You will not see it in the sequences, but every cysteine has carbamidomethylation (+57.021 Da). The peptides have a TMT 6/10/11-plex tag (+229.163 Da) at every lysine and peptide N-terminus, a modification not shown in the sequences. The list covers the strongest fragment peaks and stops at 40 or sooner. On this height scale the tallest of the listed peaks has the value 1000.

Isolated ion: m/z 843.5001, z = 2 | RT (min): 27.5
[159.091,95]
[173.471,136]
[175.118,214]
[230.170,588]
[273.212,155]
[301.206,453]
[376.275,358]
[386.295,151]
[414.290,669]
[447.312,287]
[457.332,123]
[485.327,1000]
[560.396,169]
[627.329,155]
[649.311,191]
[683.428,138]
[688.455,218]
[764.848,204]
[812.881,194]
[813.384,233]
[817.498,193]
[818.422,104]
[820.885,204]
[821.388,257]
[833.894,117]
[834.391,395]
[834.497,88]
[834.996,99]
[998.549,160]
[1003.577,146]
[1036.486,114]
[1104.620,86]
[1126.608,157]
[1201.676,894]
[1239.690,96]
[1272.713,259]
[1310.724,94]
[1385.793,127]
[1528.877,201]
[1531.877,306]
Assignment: ALAPTWEQLAK
Estimated probability: 99%
PTMs: only the fixed ones | Formula: C73[13C]8H130N16[15N]2O20 | Mass error: -3.6 ppm | Explained intensity: 69% | Backbone bonds with an ion: 10 of 10 | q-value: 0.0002 | Protein's organism: Chaetomium thermophilum | Order not shown by the fragments: none
Peak labels:
[159.091,95] [Imm-W]
[173.471,136] [?]
[175.118,214] [?]
[230.170,588] [intact tag]
[273.212,155] [a(1)]
[301.206,453] [b(1)]
[376.275,358] [y(1)]
[386.295,151] [a(2)]
[414.290,669] [b(2)]
[447.312,287] [y(2)]
[457.332,123] [a(3)]
[485.327,1000] [b(3)]
[560.396,169] [y(3)]
[627.329,155] [?]
[649.311,191] [?]
[683.428,138] [b(5)]
[688.455,218] [y(4)]
[764.848,204] [?]
[812.881,194] [?]
[813.384,233] [?]
[817.498,193] [y(5)]
[818.422,104] [?]
[820.885,204] [?]
[821.388,257] [?]
[833.894,117] [?]
[834.391,395] [?]
[834.497,88] [precursor-H2O 2+]
[834.996,99] [precursor-NH3 2+]
[998.549,160] [b(7)]
[1003.577,146] [y(6)]
[1036.486,114] [?]
[1104.620,86] [y(7)]
[1126.608,157] [b(8)]
[1201.676,894] [y(8)]
[1239.690,96] [b(9)]
[1272.713,259] [y(9)]
[1310.724,94] [b(10)]
[1385.793,127] [y(10)]
[1528.877,201] [?]
[1531.877,306] [?]

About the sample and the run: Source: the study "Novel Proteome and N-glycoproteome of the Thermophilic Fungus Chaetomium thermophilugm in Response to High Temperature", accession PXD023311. The sample was taken from Thermochaetoides thermophila. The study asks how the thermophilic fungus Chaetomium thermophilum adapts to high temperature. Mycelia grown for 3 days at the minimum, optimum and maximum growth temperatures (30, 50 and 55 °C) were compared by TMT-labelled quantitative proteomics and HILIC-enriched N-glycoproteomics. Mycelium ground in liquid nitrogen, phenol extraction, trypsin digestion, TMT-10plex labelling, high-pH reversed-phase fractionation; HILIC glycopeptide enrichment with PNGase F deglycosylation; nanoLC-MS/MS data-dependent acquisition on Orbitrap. The sample: strain: CGMCC 3.17990; material: mycelium; medium: CCM medium; time: 3 days growth; temperature: 30, 50 and 55 °C mixed in one TMT set; fraction: 15. Cleavage enzyme: trypsin. Which instrument and fragmentation? Q Exactive Plus and HCD.